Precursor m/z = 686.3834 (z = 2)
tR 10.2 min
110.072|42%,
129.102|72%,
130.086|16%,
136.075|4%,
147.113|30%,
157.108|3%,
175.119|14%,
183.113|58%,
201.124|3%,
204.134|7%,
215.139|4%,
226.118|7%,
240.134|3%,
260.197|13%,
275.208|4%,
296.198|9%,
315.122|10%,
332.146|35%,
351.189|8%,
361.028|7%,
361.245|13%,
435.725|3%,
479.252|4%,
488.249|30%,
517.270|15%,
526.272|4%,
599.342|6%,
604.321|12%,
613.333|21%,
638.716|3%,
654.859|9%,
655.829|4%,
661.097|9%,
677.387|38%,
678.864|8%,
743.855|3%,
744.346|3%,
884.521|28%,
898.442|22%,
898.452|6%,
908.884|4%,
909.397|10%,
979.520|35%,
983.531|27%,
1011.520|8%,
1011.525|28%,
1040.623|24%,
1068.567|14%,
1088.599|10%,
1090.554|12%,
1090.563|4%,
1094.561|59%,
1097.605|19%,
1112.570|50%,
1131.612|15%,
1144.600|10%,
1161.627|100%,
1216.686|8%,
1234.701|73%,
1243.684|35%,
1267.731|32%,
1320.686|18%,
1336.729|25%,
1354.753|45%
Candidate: HH(+57.02)RPGQQITLK (fair)
Precursor neutral mass: 1370.752 Da
Assigned peaks:
  110.072 imm(H)
  129.102 y(1)-H2O
  130.086 y(1)-NH3
  147.113 y(1)
  215.139 IT internal
  260.197 y(2)
  332.146 b(2)
  351.189 H(+57.02)R internal
  361.245 y(3)
  488.249 b(3)
  604.321 b(10)-H2O++
  613.333 b(10)++
  677.387 precursor-H2O++
  884.521 y(8)
  898.442 b(7)
  983.531 a(8)
  1011.525 b(8)
  1040.623 y(9)
  1094.561 b(9)-H2O
  1112.570 b(9)
  1216.686 y(10)-H2O
  1234.701 y(10)

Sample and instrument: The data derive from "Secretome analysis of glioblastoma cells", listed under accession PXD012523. Derived from Homo sapiens. Sample conditions: strain: LN308 glioblastoma cell line; material: conditioned medium (secretome); medium: serum-free DMEM; extract: ethanol-precipitated proteins, tryptic digest. Enzyme used for proteolysis: trypsin. Note that the instrument was Q Exactive.